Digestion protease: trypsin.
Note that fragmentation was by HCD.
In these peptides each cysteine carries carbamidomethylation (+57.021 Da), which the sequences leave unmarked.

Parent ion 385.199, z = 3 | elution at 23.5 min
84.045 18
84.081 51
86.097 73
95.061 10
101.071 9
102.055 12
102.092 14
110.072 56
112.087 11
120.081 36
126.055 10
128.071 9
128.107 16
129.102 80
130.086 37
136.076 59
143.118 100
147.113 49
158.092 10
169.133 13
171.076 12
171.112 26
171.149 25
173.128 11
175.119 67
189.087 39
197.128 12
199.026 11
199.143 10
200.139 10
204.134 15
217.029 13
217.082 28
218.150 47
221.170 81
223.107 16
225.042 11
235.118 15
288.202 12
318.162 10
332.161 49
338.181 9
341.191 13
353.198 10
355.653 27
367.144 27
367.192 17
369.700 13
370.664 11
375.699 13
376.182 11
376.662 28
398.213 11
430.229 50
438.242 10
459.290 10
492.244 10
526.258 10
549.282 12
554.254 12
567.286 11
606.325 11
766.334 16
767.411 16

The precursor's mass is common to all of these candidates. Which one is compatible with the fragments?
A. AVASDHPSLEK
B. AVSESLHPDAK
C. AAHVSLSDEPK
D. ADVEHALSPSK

Candidate B, AVSESLHPDAK. The b and y ion matches total 3 for A, 7 for B, 1 for C and 1 for D.

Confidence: confident, 99%
Fragment assignments: 84.045 (immonium E-18) | 84.081 (immonium K-17) | 86.097 (immonium L/I) | 102.055 (immonium E) | 110.072 (immonium H) | 129.102 (y1-18) | 130.086 (y1-17) | 143.118 (a2) | 147.113 (y1) | 171.112 (b2) | 200.139 (y2-18) | 218.150 (y2) | 338.181 (int SLH) | 430.229 (y4) | 492.244 (y9^2) | 549.282 (y5-18) | 567.286 (y5) | 767.411 (y7)